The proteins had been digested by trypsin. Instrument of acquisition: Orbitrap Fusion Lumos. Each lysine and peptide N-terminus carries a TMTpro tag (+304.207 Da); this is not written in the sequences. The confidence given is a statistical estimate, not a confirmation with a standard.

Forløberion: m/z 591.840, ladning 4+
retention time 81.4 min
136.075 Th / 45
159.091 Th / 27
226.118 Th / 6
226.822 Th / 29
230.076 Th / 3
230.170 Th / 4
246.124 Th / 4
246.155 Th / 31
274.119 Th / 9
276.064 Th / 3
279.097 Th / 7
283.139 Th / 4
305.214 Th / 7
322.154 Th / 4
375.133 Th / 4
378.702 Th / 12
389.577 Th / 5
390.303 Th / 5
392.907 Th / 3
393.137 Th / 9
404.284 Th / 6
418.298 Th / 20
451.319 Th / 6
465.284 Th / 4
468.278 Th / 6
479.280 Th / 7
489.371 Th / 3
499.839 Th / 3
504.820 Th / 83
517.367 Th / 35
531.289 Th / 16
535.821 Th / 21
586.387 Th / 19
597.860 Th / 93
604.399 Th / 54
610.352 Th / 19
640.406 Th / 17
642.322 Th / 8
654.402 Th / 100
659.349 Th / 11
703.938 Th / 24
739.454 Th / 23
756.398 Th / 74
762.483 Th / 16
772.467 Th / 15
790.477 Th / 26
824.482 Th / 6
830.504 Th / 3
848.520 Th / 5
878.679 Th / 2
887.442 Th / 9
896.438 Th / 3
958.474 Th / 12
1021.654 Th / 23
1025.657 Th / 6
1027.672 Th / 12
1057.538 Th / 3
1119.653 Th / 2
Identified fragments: y2 +AR = 246.155, y5 +GLD = 531.289, y6 +Q = 659.349, y7 +P = 756.398, y7(2+) = 378.702, y8 +M = 887.442, y9 +A = 958.474, y10 +V = 1057.538, b1 +V = 404.284, b4(2+) +KGD = 504.820, b5(2+) +W = 597.860, b6(2+) +L = 654.402, b7(2+) +V = 703.938, b8(2+) +A = 739.454, y6-NH3 = 642.322, internal PQ = 226.118, internal PQG = 283.139, Imm-W = 159.091, intact tag = 305.214
Proposed sequence: VKGDWLVAMPQGLDAR 0.99
Mods: only the fixed ones; Molecular formula: C94[13C]14H176N24[15N]4O28S; Matched intensity: 54%; Bonds covered: 10 of 15; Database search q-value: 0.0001; Stretches of unproven order: K2-D4, G12-D14, A15-R16